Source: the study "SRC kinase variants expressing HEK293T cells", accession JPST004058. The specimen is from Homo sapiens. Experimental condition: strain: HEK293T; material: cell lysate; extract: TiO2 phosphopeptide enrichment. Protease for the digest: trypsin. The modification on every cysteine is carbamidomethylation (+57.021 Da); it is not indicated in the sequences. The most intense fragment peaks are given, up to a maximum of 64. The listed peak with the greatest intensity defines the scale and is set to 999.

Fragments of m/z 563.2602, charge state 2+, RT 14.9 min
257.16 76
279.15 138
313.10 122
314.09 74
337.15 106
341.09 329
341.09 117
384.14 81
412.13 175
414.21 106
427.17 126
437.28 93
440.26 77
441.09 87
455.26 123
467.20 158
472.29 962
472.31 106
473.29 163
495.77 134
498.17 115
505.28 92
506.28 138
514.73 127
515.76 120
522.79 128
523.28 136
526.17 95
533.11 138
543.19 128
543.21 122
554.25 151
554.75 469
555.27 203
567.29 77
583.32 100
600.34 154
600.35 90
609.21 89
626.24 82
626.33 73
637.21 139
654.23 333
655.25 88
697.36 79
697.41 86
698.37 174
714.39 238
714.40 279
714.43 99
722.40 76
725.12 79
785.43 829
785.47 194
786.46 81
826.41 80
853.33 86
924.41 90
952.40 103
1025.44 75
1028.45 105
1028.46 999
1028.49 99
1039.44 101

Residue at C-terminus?
Arginine, written R.

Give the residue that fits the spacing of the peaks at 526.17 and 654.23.
Subtraction gives 128.06, which matches the residue mass of glutamine (Q) (128.06).

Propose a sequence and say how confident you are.
1. PY(+79.97)ANQPTVR | 99%

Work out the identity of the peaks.
257.16 → y2-NH3
313.10 → a2
341.09 → b2
412.13 → b3
455.26 → y4-NH3
472.29 → y4
498.17 → a4
514.73 → y8 2+
526.17 → b4
554.25 → prec-H2O 2+
554.75 → prec-NH3 2+
583.32 → y5-NH3
600.35 → y5
626.24 → a5
637.21 → b5-NH3
654.23 → b5
697.36 → y6-NH3
714.39 → y6
785.43 → y7
1028.46 → y8

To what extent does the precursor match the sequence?
The calculated value is m/z 563.2581, and the resulting error is +3.8 ppm.

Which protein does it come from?
DNA-directed RNA polymerase II subunit RPB3 (POLR2C, P19387), residues 2 to 10.

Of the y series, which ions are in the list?
y4, y5, y6, y7 and y8.